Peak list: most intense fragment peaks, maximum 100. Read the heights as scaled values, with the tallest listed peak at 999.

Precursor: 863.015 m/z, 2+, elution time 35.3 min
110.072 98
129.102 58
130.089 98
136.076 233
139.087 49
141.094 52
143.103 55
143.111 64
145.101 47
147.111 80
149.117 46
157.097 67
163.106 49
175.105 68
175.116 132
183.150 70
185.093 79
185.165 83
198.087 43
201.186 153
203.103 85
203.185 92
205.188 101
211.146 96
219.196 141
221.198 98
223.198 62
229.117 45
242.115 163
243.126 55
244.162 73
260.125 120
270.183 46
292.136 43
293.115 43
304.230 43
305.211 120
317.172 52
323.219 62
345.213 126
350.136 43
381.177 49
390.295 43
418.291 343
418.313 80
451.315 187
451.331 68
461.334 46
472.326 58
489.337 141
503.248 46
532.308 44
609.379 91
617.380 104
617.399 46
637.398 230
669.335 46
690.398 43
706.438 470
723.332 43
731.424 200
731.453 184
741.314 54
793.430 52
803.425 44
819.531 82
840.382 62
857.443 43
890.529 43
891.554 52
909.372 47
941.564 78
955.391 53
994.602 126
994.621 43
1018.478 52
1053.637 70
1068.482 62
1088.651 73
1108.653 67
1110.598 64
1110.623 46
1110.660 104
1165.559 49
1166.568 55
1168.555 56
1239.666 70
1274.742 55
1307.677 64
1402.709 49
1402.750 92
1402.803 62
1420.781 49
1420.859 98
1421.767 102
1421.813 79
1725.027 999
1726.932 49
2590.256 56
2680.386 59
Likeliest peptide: (itraq8)-LAQNPLFWK(itraq8)
Match probability: 99%
Modifications: an iTRAQ 8-plex tag on the N-terminus and an iTRAQ 8-plex tag on K9; Molecular formula: C69[13C]14H129N19[15N]2O18; Theoretical neutral mass: 1724.0235 Da; Explained intensity: 30%; From protein: Protein Hikeshi (HIKESHI, A0ABI7YJD1); Protein positions: 149-157; Taxon: Felis catus; Precursor neutral mass: 1724.015 Da; Residues the ladder does not order: P5-L6
Fragment matches: 451.315 y(1), 637.398 y(2), 994.602 y(5), 1108.653 y(6), 418.291 b(1), 489.337 b(2), 617.399 b(3), 731.424 b(4), 941.564 b(6), 1088.651 b(7), 1274.742 b(8), 390.295 a(1), 461.334 a(2), 1725.027 prec, 305.211 cleaved tag

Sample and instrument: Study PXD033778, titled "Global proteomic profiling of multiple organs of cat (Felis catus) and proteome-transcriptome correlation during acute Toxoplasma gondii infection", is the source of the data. The sample analysed here came from Felis catus. Recorded for this sample: time: 7 days post-infection. Proteins were digested with trypsin. Run on TripleTOF 5600.